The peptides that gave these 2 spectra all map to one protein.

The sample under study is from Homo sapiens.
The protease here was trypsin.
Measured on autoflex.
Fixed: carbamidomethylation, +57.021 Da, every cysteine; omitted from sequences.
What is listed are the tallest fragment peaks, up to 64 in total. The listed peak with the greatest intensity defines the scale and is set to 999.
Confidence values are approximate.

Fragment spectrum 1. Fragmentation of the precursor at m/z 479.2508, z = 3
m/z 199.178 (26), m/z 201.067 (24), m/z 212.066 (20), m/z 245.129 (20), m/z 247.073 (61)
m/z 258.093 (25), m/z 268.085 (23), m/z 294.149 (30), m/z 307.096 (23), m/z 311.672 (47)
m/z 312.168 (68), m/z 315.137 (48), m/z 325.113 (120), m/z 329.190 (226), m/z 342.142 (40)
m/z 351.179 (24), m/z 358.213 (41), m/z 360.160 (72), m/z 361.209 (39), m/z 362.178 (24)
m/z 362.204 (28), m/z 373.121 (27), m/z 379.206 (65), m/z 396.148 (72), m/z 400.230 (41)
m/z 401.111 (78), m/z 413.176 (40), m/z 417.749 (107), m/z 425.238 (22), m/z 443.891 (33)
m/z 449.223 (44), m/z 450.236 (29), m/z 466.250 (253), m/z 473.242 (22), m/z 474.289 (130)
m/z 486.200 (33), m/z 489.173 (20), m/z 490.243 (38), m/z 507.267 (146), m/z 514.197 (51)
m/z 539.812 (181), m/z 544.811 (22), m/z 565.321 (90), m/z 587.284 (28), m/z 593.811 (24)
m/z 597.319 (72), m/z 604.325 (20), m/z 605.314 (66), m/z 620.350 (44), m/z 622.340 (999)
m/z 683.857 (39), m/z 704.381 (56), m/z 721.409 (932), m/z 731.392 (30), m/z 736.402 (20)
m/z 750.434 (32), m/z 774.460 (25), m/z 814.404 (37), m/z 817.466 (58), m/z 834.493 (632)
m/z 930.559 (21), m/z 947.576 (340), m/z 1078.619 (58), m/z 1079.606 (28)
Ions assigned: 329.19 y3, 466.25 y4, 565.32 y5, 622.34 y6, 311.67 y6(2+), 721.41 y7, 361.21 y7(2+), 834.49 y8, 417.75 y8(2+), 947.58 y9, 474.29 y9(2+), 1078.62 y10, 539.81 y10(2+), 597.32 y11(2+), 489.17 b5, 814.40 b8, 312.17 y3-NH3, 449.22 y4-NH3, 605.31 y6-NH3, 704.38 y7-NH3, 817.47 y8-NH3, 930.56 y9-NH3, 473.24 precursor-H2O(3+), 245.13 int ML, 247.07 int N(deam)M, 351.18 int GVHG, 358.21 int MLL, 360.16 int N(deam)ML
Top candidate: AGNN(deam)MLLVGVHGPR
Assignment confidence: good, 90%
Close rivals: AGN(deam)NMLLVGVHGPR [speculative, 10%]

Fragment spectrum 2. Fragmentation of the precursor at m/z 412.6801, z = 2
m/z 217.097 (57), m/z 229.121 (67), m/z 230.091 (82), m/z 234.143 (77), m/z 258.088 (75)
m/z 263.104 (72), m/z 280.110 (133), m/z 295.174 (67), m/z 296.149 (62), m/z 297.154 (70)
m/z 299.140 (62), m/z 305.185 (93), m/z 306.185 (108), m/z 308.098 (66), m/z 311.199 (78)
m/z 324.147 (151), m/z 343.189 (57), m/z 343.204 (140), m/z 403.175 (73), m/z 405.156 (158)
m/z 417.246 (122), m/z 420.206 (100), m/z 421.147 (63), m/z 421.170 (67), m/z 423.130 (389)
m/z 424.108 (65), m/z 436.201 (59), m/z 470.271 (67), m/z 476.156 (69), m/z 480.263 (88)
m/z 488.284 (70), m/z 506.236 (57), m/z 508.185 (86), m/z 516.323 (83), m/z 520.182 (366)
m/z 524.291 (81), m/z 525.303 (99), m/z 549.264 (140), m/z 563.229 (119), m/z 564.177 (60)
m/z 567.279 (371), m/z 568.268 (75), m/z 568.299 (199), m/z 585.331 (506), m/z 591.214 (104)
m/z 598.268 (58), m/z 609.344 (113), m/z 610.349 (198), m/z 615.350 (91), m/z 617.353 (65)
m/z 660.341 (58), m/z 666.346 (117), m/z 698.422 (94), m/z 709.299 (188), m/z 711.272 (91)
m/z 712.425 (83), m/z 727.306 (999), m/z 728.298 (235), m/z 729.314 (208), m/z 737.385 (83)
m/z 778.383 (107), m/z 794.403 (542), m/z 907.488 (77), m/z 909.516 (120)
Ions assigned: 234.14 y2, 305.19 y3, 420.21 y4, 567.28 y5, 727.31 y6, 258.09 b2, 405.16 b3, 520.18 b4, 591.21 b5, 403.18 y4-NH3, 549.26 y5-H2O, 709.30 y6-H2O, 230.09 a2, 421.17 int FDAS, 423.13 int CFD
Top candidate: PCFDASK
Assignment confidence: good, 95%
Close rivals: none close

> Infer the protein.
Filamin-A (FLNA, P21333).